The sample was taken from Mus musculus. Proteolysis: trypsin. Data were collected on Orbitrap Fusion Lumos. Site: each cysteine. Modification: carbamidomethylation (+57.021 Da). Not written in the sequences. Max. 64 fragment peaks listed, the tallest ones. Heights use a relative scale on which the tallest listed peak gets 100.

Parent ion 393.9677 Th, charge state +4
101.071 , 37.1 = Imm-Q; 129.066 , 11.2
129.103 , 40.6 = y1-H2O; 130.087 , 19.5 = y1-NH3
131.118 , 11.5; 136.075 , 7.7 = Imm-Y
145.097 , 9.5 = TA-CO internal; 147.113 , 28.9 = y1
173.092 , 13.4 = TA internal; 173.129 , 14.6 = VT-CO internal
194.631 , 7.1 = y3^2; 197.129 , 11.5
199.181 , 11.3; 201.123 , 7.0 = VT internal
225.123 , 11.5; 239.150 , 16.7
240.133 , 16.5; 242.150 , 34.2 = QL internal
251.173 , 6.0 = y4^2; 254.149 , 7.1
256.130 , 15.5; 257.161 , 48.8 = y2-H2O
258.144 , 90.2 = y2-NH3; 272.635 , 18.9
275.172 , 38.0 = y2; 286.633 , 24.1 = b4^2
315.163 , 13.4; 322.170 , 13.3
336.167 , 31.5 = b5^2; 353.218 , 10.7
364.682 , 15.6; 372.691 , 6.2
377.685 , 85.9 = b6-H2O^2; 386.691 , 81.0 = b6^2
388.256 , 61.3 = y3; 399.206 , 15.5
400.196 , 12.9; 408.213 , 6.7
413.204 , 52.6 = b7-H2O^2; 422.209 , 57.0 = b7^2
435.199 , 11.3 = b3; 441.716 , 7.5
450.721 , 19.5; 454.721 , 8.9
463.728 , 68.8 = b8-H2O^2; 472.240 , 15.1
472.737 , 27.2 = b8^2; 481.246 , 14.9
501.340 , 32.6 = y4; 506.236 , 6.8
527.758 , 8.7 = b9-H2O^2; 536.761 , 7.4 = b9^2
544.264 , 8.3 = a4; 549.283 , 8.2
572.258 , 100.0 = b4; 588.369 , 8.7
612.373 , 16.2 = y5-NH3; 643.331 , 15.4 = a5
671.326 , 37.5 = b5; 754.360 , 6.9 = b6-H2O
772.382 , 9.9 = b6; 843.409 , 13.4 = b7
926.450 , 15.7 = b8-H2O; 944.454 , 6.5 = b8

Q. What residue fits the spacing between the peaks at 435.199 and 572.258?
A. Observed difference: 137.059. Matching residue: histidine (H). Residue mass: 137.059.

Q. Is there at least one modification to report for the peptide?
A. None.

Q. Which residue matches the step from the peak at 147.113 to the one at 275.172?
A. They sit 128.059 apart, and that matches glutamine (Q) (residue mass 128.059).

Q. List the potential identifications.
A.
- YRDHVTATQLIQK [confident]